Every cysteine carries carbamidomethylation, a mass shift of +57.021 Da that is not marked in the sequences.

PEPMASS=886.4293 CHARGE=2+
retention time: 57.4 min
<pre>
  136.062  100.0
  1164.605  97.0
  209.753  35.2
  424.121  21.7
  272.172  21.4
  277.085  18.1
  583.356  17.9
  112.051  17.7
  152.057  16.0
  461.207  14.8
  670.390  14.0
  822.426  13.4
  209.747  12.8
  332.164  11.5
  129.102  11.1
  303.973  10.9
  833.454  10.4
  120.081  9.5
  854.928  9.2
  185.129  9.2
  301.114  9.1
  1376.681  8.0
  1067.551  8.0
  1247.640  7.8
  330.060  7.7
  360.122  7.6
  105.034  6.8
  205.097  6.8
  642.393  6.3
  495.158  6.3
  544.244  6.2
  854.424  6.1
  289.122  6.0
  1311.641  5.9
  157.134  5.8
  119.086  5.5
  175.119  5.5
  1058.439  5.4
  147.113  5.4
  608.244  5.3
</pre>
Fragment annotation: 175.119 (y1 +R); 272.172 (y2 +P); 583.356 (y5 +PTL); 670.390 (y6 +S); 833.454 (y7 +Y); 1067.551 (y9 +SF); 1164.605 (y10 +P); 1311.641 (y11 +M[+15.9949]); 185.129 (b2 +AI); 332.164 (b3 +M[+15.9949]); 461.207 (b4 +E); 608.244 (b5 +M[+15.9949]); 1247.640 (y11-CH4SO); 1376.681 (y12-CH4SO); 544.244 (b5-CH4SO); 157.134 (a2); 854.424 (p-CH4SO++); 424.121 (internal M[+15.9949]EM[+15.9949]); 120.081 (imm(F)); 854.928 (p-CH4SO++ M+1)
What it could be:
- AIM[+15.9949]EM[+15.9949]PSFYSPTLPR	confident, 99%
Monoisotopic mass: 1770.8321 Da
Precursor error: +6.8 ppm
Matched intensity: 49%
Organism: Mus musculus
Observed mass: 1770.844 Da
Order not fixed by the main ion series: A1-I2, S7-F8, P11-L13

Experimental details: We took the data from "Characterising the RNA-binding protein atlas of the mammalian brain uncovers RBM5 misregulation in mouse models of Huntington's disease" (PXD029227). The biological source of the sample is Mus musculus. Cleaved with trypsin. Fragmentation used: HCD.